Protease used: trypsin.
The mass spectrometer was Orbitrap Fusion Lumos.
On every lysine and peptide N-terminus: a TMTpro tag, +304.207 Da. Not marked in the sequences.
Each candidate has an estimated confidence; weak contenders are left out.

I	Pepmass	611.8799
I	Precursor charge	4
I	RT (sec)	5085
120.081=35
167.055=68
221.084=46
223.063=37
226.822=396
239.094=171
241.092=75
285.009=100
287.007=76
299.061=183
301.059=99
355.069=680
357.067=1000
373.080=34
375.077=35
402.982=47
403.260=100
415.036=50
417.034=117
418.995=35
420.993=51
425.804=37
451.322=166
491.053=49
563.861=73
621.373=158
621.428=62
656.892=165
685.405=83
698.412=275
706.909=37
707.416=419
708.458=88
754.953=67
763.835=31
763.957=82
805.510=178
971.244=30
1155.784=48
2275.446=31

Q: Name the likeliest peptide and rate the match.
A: KLFEDATLIPSGLK, probability 99%

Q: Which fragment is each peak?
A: 120.081 imm F, 403.260 y(5)++, 425.804 b(2)++, 451.322 y(1), 563.861 b(4)++, 621.373 b(5)++, 621.428 y(3), 656.892 b(6)++, 698.412 b(7)-H2O++, 707.416 b(7)++, 708.458 y(4), 754.953 b(8)-H2O++, 763.957 b(8)++, 805.510 y(5)

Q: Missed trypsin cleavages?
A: 1 found, after K1.

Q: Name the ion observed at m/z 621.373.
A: The signal at m/z 621.373 is annotated b(5)++: the first 5 residues (KLFED), charge 2+.